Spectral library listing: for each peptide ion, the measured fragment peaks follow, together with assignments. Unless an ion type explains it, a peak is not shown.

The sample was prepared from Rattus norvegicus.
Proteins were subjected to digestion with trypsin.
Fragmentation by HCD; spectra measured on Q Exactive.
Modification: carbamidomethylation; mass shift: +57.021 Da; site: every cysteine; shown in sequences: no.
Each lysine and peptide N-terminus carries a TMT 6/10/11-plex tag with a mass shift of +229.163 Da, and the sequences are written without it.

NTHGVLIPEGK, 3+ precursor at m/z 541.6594
110.07		3 H immonium
199.11		5 int. PE-CO
227.10		3 int. PE
230.17		11 cleaved tag
291.66		17 b3++
320.17		100 b4++
330.20		16 y4++
369.71		63 b5++
376.27		7 y1
426.25		18 b6++
433.30		31 y2
445.26		5 b2
544.33		2 y3-H2O
562.34		21 y3
582.32		5 b3
639.34		13 b4
659.39		78 y4
710.41		5 a5
738.41		17 b5
772.47		5 y5
823.50		2 a6
851.49		13 b6
936.58		2 a7
964.57		3 b7
Reliability: 99%

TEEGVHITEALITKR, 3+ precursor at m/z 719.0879
110.07		43 H immonium
175.12		8 y1
230.17		100 cleaved tag
441.73		49 b6++
465.82		13 y6++
613.32		8 b9++
646.32		18 b4
648.83		7 b10++
705.93		7 y10++
713.42		12 parent-NH3+++
717.40		20 a5
745.39		39 b5
882.45		9 b6
1160.71		25 y8
1207.60		17 b9-H2O
Reliability: 99%

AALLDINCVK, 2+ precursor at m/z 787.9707
230.17		100 cleaved tag
273.21		14 a1
301.21		36 b1
344.25		5 a2
372.24		27 b2
376.28		44 y1
475.34		5 y2
485.33		26 b3
598.41		15 b4
713.44		28 b5
749.41		14 y4
862.50		5 y5
977.52		6 y6
1073.60		4 y7-NH3
1090.60		4 y7
Reliability: 99%